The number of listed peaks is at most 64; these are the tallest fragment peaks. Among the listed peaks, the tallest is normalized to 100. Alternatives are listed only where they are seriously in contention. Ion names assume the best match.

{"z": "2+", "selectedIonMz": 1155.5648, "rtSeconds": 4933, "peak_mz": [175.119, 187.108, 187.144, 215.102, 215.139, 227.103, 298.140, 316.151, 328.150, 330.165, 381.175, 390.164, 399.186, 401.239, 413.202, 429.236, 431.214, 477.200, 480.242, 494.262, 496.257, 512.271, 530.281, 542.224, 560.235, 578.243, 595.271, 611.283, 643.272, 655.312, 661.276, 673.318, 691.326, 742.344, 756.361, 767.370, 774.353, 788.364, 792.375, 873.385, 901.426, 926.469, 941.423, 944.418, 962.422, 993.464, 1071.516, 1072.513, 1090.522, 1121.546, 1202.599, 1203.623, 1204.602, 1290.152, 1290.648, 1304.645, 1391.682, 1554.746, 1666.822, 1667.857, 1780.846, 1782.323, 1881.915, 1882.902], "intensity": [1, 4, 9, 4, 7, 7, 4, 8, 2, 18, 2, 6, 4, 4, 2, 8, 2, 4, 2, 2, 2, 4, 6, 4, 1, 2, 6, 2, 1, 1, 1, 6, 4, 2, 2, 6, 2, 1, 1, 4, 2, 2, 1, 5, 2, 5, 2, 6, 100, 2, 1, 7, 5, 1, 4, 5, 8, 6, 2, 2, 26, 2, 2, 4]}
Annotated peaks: 187.11 [internal-DV-CO], 187.14 [a2], 215.10 [internal-DV], 215.14 [b2], 227.10 [internal-PE], 298.14 [internal-DVT-H2O], 316.15 [internal-DVT], 328.15 [internal-TPE], 330.17 [b3], 381.18 [internal-PPEG], 390.16 [internal-PEY], 401.24 [a4], 413.20 [internal-DVTP], 429.24 [b4], 477.20 [internal-PEYS], 480.24 [internal-PPEGV], 496.26 [y4], 512.27 [b5-H2O], 530.28 [b5], 578.24 [internal-PEYST], 595.27 [internal-PPEGVD], 611.28 [y5], 691.33 [internal-PEYSTL], 767.37 [y7], 901.43 [b8-H2O], 993.46 [y9], 1072.51 [y10-H2O], 1090.52 [y10], 1202.60 [b11-H2O], 1304.65 [y12], 1391.68 [y13], 1554.75 [y14], 1780.85 [y16]
Candidate peptides:
  TIDVTPEYSTLPPEGVDFMAK (confidence 0.99)
Mods: none
Elemental formula: C104H160N22O35S
Intensity explained: 78%
Bonds covered: 12 of 20
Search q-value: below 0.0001
Source protein: Sulfotransferase (Pden_2009, A1B3K7)
Position in protein: 117-137
Protein's organism: Paracoccus denitrificans
Observed mass: 2309.115 Da

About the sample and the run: The sample was sourced from Paracoccus denitrificans SD1. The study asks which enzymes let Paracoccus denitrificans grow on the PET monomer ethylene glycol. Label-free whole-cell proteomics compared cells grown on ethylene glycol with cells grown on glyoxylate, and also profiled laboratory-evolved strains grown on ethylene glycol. Recorded for this sample: material: cells. The protein sample was treated with trypsin for digestion. Data were collected with HCD fragmentation on Orbitrap Exploris 480.